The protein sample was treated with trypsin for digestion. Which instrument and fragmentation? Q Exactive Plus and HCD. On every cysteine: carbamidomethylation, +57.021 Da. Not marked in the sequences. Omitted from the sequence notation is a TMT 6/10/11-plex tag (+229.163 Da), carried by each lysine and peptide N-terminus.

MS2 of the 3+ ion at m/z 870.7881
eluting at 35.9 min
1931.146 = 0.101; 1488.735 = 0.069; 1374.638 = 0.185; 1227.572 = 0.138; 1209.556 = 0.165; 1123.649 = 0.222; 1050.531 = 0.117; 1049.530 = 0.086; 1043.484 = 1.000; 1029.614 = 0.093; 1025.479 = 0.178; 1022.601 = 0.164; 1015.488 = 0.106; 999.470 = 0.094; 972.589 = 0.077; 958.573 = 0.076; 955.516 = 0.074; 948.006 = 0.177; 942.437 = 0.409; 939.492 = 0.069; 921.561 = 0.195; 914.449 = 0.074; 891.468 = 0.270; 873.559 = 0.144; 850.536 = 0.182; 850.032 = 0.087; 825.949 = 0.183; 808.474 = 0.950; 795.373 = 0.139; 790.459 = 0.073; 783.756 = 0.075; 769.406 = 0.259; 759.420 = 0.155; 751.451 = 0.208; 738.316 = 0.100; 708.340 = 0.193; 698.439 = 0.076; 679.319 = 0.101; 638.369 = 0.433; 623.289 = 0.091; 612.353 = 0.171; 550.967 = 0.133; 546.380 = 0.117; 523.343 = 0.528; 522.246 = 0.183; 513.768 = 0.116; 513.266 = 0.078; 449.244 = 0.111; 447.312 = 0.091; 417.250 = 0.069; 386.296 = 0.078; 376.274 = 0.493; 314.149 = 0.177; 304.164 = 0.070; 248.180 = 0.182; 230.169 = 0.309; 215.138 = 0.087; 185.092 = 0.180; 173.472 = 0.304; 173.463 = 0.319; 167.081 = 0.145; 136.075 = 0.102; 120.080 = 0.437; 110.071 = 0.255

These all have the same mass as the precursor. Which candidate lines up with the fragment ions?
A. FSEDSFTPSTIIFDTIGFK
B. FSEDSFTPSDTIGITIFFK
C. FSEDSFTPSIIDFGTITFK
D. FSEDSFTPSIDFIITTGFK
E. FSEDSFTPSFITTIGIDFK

E
A count of matched b and y ions gives 7 for A, 7 for B, 7 for C, 7 for D and 14 for E.

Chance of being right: 90%
Peaks accounted for: 1043.484 (b7); 808.474 (y5); 523.343 (y2); 376.274 (y1); 120.080 (imm. F); 638.369 (y3); 942.437 (b6); 230.169 (cleaved tag); 1123.649 (y8); 751.451 (y4); 921.561 (y6); 708.340 (b4); 1374.638 (b10); 185.092 (int(PS)); 1025.479 (b7-H2O); 1209.556 (b9-H2O); 1022.601 (y7); 167.081 (int(PS-H2O)); 795.373 (b5); 1227.572 (b9); 1015.488 (a7); 215.138 (int(IT)); 914.449 (a6); 790.459 (y5-H2O)